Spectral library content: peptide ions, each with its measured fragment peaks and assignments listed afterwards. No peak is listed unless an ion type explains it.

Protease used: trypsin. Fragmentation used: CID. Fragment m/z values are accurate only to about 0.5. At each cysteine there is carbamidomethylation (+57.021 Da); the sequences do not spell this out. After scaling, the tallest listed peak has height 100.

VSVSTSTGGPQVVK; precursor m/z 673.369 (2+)
570.38(17) [y_5]
580.35(40) [y_12²⁺]
609.28(14) [y_6-H2O]
623.88(37) [y_13²⁺]
627.34(46) [y_6]
664.02(100) [prec-H2O²⁺]
684.39(43) [y_7]
785.42(39) [y_8]
872.43(18) [y_9]
973.52(20) [y_10]
1060.57(20) [y_11]
1100.45(13) [b_12]
1199.62(28) [b_13]
Confidence: 0.99

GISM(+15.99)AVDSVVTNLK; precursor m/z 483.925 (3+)
242.03(45) [y_2-H2O]
374.14(9) [y_3]
438.61(77) [b_9²⁺ or y_8²⁺]
475.04(95) [y_4]
574.32(100) [y_5]
640.35(17) [y_12²⁺]
690.30(9) [b_7]
777.35(9) [b_8]
876.27(11) [b_9]
Confidence: 0.99

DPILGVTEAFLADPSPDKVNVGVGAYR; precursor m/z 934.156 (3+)
326.20(8) [b_3]
439.19(8) [b_4]
595.27(9) [b_6]
729.99(26) [y_14²⁺]
787.55(21) [y_15²⁺]
823.01(12) [y_16²⁺]
896.33(15) [b_9]
953.24(13) [y_18²⁺]
988.76(19) [y_19²⁺]
1053.23(18) [y_20²⁺]
1090.37(14) [b_21²⁺]
1103.76(51) [y_21²⁺]
1153.21(32) [y_22²⁺]
1156.61(8) [b_11]
1181.55(100) [y_23²⁺]
1227.71(10) [b_12]
1228.60(7) [b_12 isotope]
1238.37(70) [y_24²⁺]
1294.77(10) [y_25²⁺]
1342.68(7) [b_13]
1458.81(7) [y_14]
Confidence: 0.99

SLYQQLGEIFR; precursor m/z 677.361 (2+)
322.16(16) [y_2]
435.28(25) [y_3]
564.18(36) [y_4]
577.38(100) [y_9²⁺]
621.29(93) [y_5]
622.30(29) [y_5 isotope]
733.44(47) [b_6]
862.49(38) [y_7]
863.59(19) [y_7 isotope]
990.45(30) [y_8]
1032.53(16) [b_9]
Confidence: 0.99

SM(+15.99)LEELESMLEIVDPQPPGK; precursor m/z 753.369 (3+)
398.24(60) [y_4]
399.27(10) [y_4 isotope]
477.15(10) [b_4]
623.27(51) [y_6]
624.20(19) [y_6 isotope]
654.93(67) [b_11²⁺]
711.31(38) [b_12²⁺]
719.18(33) [b_6]
738.33(100) [y_7]
739.38(27) [y_7 isotope]
760.86(21) [b_13²⁺]
837.40(92) [y_8]
838.45(23) [y_8 isotope]
867.36(12) [b_15²⁺]
931.42(22) [b_16²⁺]
950.38(15) [y_9]
956.03(10) [y_17²⁺]
1179.54(18) [b_10]
1308.48(58) [b_11]
1309.57(30) [b_11 isotope]
1421.60(14) [b_12]
1520.83(12) [b_13]
1521.77(12) [y_14-H2O]
1635.67(15) [b_14]
Confidence: 0.95